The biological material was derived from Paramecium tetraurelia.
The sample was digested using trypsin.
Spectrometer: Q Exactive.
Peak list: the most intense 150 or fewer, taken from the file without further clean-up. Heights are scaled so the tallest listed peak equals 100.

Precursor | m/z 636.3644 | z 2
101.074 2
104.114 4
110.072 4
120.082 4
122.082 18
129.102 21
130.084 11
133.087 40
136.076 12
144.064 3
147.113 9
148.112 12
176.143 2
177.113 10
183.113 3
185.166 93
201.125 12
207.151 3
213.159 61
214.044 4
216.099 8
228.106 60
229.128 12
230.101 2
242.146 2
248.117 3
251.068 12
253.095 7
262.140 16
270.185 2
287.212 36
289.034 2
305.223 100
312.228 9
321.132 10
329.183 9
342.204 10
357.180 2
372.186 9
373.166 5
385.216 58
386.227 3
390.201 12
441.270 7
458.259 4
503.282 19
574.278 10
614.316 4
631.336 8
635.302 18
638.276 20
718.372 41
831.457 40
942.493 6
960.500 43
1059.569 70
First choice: VIVELSQLQDK (high)
Modifications: none
Molecular formula: C56H98N14O19
Cleavages seen: 9 of 10
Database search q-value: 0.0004
Assigned peaks:
129.102	y1-H2O
130.084	y1-NH3
147.113	y1
183.113	internal LS-H2O
185.166	a2
201.125	internal LS
213.159	b2
216.099	internal SQ
262.140	y2
312.228	b3
329.183	internal LSQ
342.204	internal IVE
357.180	internal LQD
372.186	y3-H2O
390.201	y3
441.270	b4
503.282	y4
614.316	y5-NH3
631.336	y5
718.372	y6
831.457	y7
942.493	y8-H2O
960.500	y8
1059.569	y9